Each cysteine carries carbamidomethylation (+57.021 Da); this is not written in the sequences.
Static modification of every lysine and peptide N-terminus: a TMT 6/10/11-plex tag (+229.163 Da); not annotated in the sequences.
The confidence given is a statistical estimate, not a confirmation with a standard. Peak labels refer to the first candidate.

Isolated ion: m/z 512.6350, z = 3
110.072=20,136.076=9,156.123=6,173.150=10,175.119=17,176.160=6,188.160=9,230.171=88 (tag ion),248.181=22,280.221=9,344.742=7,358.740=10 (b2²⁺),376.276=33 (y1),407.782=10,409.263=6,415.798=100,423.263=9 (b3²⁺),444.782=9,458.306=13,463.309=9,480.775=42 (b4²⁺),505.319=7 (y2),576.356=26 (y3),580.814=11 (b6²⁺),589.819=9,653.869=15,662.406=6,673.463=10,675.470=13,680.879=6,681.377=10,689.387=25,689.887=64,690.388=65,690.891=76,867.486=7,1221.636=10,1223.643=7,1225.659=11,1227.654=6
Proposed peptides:
#1 KEEDAEK: 98%
Mods: only the fixed ones
Elemental formula: C58[13C]12H117N12[15N]3O22
Calculated mass: 1534.8811 Da
Mass error: +1.3 ppm
Share of listed intensity explained: 27%
Backbone bonds with an ion: 5 of 6
Order not shown by the fragments: K1-E2

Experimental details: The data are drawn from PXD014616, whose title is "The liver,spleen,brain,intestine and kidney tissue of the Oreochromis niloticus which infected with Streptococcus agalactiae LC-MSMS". Sample origin: Oreochromis niloticus niloticus. Recorded for this sample: fraction: 5. Digestion protease: trypsin. Instrument: Q Exactive (fragmentation by HCD).